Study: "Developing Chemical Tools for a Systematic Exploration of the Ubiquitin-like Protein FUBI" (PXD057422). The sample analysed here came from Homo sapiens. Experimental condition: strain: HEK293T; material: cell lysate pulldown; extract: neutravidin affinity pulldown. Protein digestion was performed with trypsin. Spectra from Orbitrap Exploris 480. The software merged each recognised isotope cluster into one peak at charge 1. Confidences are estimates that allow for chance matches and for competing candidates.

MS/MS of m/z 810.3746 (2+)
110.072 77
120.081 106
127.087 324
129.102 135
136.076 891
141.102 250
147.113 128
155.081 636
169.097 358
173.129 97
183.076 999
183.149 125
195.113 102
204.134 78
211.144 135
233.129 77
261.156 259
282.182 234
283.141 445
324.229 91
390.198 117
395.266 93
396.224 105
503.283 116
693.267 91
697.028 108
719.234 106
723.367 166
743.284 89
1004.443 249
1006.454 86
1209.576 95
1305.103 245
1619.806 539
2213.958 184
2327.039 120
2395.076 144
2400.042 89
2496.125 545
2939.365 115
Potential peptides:
- SSVNDIGDDWK(prop)ATR 30%
- HC(pam)IREGGHDVPSNK 20%
- another sequence or form 50%
Fragment matches (best match):
723.37  y(12) 2+
1004.44  y(8)